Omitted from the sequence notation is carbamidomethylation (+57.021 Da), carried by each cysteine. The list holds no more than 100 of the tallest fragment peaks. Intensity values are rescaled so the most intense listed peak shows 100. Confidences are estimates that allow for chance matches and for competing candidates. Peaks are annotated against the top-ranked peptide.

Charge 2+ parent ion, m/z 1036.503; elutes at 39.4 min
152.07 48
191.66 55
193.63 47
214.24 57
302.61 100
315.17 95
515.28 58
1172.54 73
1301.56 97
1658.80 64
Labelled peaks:
mz,ion
315.17,b3
515.28,b5
1172.54,y10
1301.56,y11
1658.80,y14
Best hit: SVQVTQKEFSSMTESEVR
Match confidence: 90%
Elemental formula: C86H142N24O33S
Matched intensity: 56%
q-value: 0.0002
Protein: Nephrocystin 3-like N-terminal domain-containing protein (ASPBRDRAFT_211648, A0A1L9U3L0)
Position in protein: 1445-1462
Protein's organism: Aspergillus brasiliensis
Measured neutral mass: 2070.991 Da
Order not shown by the fragments: S1-Q3, Q6-K7, F9-R18

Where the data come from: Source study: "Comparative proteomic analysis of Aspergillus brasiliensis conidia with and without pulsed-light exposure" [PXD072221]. The sample derives from Aspergillus brasiliensis CBS 101740. Recorded for this sample: strain: CBS 101740; material: conidia; treatment: untreated control; dose: 0 J/cm2. Digestion was done with trypsin. Acquisition was done on Q Exactive HF.